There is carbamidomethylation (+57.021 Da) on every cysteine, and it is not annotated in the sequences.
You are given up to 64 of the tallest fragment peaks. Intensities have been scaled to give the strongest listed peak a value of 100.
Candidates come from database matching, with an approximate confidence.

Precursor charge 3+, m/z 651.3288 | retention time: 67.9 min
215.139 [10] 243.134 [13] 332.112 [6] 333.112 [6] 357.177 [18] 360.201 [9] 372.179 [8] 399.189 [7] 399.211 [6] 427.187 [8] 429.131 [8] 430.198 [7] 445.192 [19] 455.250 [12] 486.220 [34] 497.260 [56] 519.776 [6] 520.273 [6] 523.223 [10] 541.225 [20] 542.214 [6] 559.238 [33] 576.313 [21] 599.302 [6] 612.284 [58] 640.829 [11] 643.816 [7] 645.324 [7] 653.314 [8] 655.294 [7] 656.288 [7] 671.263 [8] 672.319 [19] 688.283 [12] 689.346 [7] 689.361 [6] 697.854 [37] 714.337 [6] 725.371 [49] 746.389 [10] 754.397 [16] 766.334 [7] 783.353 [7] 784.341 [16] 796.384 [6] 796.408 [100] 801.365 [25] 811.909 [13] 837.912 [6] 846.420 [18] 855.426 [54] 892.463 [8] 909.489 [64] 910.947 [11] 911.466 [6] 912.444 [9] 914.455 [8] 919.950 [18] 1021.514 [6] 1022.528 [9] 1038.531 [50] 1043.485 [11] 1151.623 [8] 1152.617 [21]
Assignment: LESDINELEIALDHANR
Confidence: firm
Modified residues: none
Chemical formula: C82H134N24O31
Calculated monoisotopic mass: 1950.9647 Da
Matched intensity: 78%
Backbone bonds with an ion: 14 of 16
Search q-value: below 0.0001
Residues whose order the peaks leave open: A15-R17
Peak assignments: [(360.201, "y3+"), (497.260, "y4+"), (612.284, "y5+"), (725.371, "y6+"), (796.408, "y7+"), (909.489, "y8+"), (455.250, "y8++"), (1038.531, "y9+"), (519.776, "y9++"), (1151.623, "y10+"), (576.313, "y10++"), (640.829, "y11++"), (697.854, "y12++"), (754.397, "y13++"), (811.909, "y14++"), (855.426, "y15++"), (919.950, "y16++"), (243.134, "b2+"), (445.192, "b4+"), (672.319, "b6+"), (801.365, "b7+"), (914.455, "b8+"), (1043.485, "b9+"), (892.463, "y8-NH3+"), (1021.514, "y9-NH3+"), (689.346, "y12-NH3++"), (846.420, "y15-H2O++"), (910.947, "y16-H2O++"), (427.187, "b4-H2O+"), (655.294, "b6-NH3+"), (783.353, "b7-H2O+"), (784.341, "b7-NH3+"), (215.139, "a2+"), (645.324, "prec-H2O+++"), (332.112, "int. ESD"), (357.177, "int. INE"), (372.179, "int. ELE"), (486.220, "int. NELE"), (520.273, "y9++ M+1")]

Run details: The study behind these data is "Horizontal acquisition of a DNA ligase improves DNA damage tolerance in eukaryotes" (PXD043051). Derived from Adineta vaga. Experimental condition: material: whole animal soluble protein extract. Protease for the digest: trypsin. Measured on timsTOF Pro.